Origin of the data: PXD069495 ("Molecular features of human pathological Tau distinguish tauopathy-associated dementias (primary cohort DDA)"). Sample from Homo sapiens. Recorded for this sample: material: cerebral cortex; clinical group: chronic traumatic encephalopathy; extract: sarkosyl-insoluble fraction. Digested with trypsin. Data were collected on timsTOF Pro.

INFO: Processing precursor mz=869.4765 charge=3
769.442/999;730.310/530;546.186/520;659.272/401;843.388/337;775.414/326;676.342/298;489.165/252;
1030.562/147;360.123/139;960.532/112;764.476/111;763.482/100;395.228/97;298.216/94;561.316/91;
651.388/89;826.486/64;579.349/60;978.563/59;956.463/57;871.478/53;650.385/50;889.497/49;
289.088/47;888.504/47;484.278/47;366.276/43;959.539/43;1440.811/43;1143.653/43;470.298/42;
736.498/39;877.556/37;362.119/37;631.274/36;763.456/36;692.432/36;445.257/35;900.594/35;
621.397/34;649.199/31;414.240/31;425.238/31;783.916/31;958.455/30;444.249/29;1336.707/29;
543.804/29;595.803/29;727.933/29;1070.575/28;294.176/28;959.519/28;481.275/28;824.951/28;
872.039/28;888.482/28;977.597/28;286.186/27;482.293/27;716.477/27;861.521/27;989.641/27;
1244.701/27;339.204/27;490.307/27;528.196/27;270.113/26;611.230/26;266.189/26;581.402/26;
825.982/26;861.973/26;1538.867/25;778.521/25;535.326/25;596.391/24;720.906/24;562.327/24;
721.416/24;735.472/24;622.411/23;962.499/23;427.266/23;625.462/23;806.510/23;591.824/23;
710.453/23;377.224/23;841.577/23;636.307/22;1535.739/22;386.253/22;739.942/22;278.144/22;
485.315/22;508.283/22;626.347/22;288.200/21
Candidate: (+42.01)-MDAEGLALLLPPVTLAALVDSWLR (confidence 0.99)
Modifications: acetylation on the N-terminus
Molecular formula: C120H196N28O34S
Precursor mass error: -4.3 ppm
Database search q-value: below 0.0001
Protein match: Nicotinate-nucleotide pyrophosphorylase [carboxylating] (QPRT, Q15274)
Organism: Homo sapiens
Neutral mass: 2605.408 Da
Marked peaks: y_2 288.200; b_2 289.088; b_3 360.123; internal PPVT 395.228; b_4 489.165; b_5 546.186; y_4 561.316; internal PPVTLA 579.349; a_6 631.274; b_6 659.272; y_5 676.342; y_13++ 720.906; b_7 730.310; y_14++ 769.442; y_6 775.414; y_15++ 825.982; b_8 843.388; y_7-NH3 871.478; y_7 888.504; b_9 956.463; y_8 959.539; y_9 1030.562; y_10 1143.653; y_11 1244.701; y_13 1440.811